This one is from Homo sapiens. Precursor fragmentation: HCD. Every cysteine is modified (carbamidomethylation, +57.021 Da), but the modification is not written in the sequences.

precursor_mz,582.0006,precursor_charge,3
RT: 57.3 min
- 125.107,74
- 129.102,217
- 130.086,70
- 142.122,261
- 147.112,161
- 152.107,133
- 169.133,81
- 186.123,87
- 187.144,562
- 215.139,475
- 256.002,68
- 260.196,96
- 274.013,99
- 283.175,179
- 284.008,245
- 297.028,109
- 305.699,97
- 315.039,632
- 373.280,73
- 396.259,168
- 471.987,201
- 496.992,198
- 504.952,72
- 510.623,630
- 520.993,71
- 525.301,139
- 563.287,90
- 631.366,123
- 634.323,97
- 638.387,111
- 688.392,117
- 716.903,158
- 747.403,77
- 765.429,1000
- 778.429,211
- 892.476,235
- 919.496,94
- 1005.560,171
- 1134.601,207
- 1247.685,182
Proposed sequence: LTPGKLEINFEELLK
Est. probability: 99%
Alternatives: none
Mods: none; Elemental formula: C81H134N18O24; Theoretical neutral mass: 1742.9818 Da; Mass error: -1.1 ppm; Matched intensity: 68%; Organism: Homo sapiens; Residues the ladder does not order: L1-T2
Annotation:
765.429,y13^2+
510.623,y13^3+
187.144,y3^2+
215.139,b2
892.476,y7
129.102,y1-18
778.429,y6
1134.601,y9
1247.685,y10
283.175,int(PGK)
1005.560,y8
396.259,int(PGKL)
147.112,y1
716.903,y12^2+
525.301,int(PGKLE)
631.366,y5
688.392,y11^2+
638.387,int(PGKLEI)
305.699,b6^2+
260.196,y2
186.123,int(GK)
373.280,y3
130.086,y1-17